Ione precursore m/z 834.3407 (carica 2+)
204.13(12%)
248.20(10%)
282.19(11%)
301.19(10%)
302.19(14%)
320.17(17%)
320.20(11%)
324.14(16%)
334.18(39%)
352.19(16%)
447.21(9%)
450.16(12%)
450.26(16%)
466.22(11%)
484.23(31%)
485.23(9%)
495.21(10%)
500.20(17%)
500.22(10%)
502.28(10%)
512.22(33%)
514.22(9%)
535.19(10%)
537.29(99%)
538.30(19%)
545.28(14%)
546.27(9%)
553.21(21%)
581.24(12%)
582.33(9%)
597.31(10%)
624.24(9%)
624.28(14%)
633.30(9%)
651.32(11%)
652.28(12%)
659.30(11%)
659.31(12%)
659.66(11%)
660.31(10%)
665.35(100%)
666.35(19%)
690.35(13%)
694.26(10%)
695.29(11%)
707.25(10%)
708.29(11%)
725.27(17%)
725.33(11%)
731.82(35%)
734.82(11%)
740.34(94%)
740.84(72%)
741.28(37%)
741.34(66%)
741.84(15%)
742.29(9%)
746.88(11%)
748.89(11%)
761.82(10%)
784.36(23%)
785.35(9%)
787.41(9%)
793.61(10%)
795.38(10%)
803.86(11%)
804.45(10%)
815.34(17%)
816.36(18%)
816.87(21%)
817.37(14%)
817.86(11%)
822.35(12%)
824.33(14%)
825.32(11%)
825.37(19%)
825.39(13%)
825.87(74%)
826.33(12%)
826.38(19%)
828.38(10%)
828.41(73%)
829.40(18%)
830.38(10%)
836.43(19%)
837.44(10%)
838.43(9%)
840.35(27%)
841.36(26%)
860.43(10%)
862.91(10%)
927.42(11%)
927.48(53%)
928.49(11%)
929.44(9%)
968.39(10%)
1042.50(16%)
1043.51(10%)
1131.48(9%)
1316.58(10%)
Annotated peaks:
248.20 → y2 +TK
450.26 → y4 +DS
537.29 → y5 +S
665.35 → y6 +Q
828.41 → y7 +Y
927.48 → y8 +V
1042.50 → y9 +D
1316.58 → y11 +C(cam)N
740.34 → y12(2+) +Y
352.19 → b3 +TSY
512.22 → b4 +C(cam)
840.35 → b7 +NDV
1131.48 → b9 +YQ
334.18 → b3-H2O
822.35 → b7-H2O
324.14 → a3
484.23 → a4
825.37 → precursor-H2O(2+)
538.30 → y5 13C
666.35 → y6 13C
829.40 → y7 13C
928.49 → y8 13C
1043.51 → y9 13C
Putative IDs: {"TSYC(cam)NDVYQSDSTK": "90%"}
Elemental formula: C68H102N18O29S
Error: -6.7 ppm
Intensity explained: 39%
Cleavages seen: 10 of 13
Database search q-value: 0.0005
Source protein: Vacuolar morphogenesis protein 6 (VAM6, Q07468)
Location: 866-879
Measured neutral mass: 1666.667 Da
Termini: one end was not made by the enzyme
Order not fixed by the main ion series: T1-S2, D11-S12, T13-K14

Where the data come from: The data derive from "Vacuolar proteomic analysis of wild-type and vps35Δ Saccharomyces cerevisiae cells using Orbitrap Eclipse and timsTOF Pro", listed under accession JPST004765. Biological source: Saccharomyces cerevisiae. Sample conditions: strain: BY4741; material: isolated vacuoles; genotype: vps35 deletion; time: stationary phase. Proteolysis was carried out with trypsin. Low-resolution MS/MS; allow 0.5 m/z on fragment masses.